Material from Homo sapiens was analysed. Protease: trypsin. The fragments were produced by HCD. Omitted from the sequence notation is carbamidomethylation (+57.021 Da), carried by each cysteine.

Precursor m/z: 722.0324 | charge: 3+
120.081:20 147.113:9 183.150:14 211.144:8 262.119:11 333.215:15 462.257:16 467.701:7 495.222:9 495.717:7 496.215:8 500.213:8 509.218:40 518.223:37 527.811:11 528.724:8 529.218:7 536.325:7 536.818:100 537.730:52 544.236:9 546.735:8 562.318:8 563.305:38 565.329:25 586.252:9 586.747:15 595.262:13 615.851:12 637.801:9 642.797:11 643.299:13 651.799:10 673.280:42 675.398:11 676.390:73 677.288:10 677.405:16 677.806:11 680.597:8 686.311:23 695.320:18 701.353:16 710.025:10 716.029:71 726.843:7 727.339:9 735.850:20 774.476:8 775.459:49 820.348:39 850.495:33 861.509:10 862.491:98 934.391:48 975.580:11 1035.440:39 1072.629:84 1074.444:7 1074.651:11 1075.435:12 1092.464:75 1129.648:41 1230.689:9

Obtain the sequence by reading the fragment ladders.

The precursor at m/z 722.0324 with charge 3+ has a neutral mass of 2163.075 Da.

y series read C-terminus first; origin at water plus a proton (19.018):
y1 147.113: +128.095 = K
y3 333.215: +186.102 = a mass that would fit S + V
y4 462.257: +129.042 = a gap consistent with E
y5 563.305: +101.048 = T
y6 676.390: +113.085 = L/I
y7 775.459: +99.069 = V
y8 862.491: +87.032 = S
y9 975.580: +113.089 = L/I
y10 1072.629: +97.049 = P
y11 1129.648: +57.019 = G
y12 1230.689: +101.041 = T
Intact peptide (MH+) less the final y ion: 933.39 = a stretch that the mass alone does not identify

b-ion series, N-terminus onward, starting at 1.007 (a proton):
b ion 544.236: +543.229 = a stretch that the mass alone does not identify
b ion 673.280: +129.044 = E
b ion 820.348: +147.068 = F
b ion 934.391: +114.043 = N
b ion 1035.440: +101.049 = T
b ion 1092.464: +57.024 = G

These steps get as far as <543.229>EFNTGPLSVLT<129.042><186.102>K, leaving the gaps open. Each L may be isoleucine.

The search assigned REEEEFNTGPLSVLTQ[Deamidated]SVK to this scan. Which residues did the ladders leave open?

- REEE: calculated 543.229, observed 543.229
- Q[Deamidated]: calculated 129.043, observed 129.042
- SV: calculated 186.100, observed 186.102
Whole peptide: calculated 2163.070 Da, measured 2163.075.

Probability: 99%
Fragment annotation:
y10++ 536.818
y8 862.491
y10 1072.629
b9 1092.464
y6 676.390
precursor-H2O+++ 716.029
b9-H2O++ 537.730
y7 775.459
b7 934.391
b5 673.280
y11 1129.648
b8-H2O++ 509.218
b6 820.348
b8 1035.440
y5 563.305
b8++ 518.223
y11++ 565.329
b12-H2O++ 686.311
b13-H2O++ 735.850
F immonium 120.081
b12++ 695.320
y4 462.257
y3 333.215
b10-NH3++ 586.747
int. PL-CO 183.150
b10++ 595.262
b11-H2O++ isotope 643.299
y12++ 615.851
b9-NH3 1075.435
y10-H2O++ 527.811
y9 975.580
int. FN 262.119
b11-H2O++ 642.797
b11++ 651.799
b10-H2O++ 586.252
y12 1230.689
b4 544.236
y1 147.113
b9++ 546.735
int. PL 211.144
b7++ 467.701
b9-H2O 1074.444